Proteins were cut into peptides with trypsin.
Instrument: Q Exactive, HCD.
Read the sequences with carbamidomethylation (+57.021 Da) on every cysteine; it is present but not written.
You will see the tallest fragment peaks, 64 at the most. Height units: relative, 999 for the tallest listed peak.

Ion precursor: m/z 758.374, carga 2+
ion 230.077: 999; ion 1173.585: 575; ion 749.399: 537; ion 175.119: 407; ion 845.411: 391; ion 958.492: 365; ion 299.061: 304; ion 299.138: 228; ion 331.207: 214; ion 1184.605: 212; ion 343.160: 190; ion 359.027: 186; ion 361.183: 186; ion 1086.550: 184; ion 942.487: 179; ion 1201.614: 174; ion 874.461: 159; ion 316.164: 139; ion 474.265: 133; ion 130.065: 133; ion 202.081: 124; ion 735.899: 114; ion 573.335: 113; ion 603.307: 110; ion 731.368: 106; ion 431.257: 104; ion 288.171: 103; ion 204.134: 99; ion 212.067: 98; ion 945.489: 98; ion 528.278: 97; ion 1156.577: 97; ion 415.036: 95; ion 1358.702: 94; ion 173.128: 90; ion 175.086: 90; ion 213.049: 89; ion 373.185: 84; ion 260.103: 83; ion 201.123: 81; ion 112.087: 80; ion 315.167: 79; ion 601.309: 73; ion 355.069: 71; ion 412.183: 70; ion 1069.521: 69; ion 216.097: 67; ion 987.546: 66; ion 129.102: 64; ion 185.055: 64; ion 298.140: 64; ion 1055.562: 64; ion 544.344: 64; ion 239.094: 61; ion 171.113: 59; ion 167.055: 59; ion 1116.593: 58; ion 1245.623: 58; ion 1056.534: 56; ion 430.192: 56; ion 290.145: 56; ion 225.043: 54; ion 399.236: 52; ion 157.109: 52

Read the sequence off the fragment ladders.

The neutral mass of the precursor (m/z 758.374, 2+) is 1514.733 Da.

Starting from water plus a proton (19.018), the y series reads from the C-terminus:
y1 175.119: +156.101 = R
y2 290.145: +115.026 = D
y3 361.183: +71.038 = A
y4 474.265: +113.082 = L/I
y5 603.307: +129.042 = E
y6 731.368: +128.061 = Q
y7 845.411: +114.043 = N
y8 958.492: +113.081 = L/I
y9 1086.550: +128.058 = Q
y10 1173.585: +87.035 = S
Last y ion to whole peptide (MH+): 342.16 = a gap (residues unknown)

In the b series, reading runs from the N-terminus and begins at a proton (1.007):
b2 230.077: +229.070 = a gap that could be D + N
b3 343.160: +113.083 = L/I
b4 430.192: +87.032 = S

Reading, N- to C-terminus: <gap 229.070>LSQLNQELADR (unresolved stretches are given as masses). Any L could be I.

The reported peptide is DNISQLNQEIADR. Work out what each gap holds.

DN weighs 229.070, for the gap of 229.070.
Calculated mass 1514.732 Da; observed 1514.733 Da.

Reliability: 99%
Annotated peaks: immonium R-NH3 112.09, y1-H2O 157.11, internal IS-CO 173.13, y1 175.12, internal IS 201.12, a2 202.08, b2-H2O 212.07, b2-NH3 213.05, internal SQ 216.10, b2 230.08, y2 290.15, a3 315.17, b3 343.16, y3 361.18, b4-H2O 412.18, b4 430.19, y4 474.27, y5 603.31, y6 731.37, y7 845.41, y8 958.49, y9-NH3 1069.52, y9 1086.55, y10 1173.59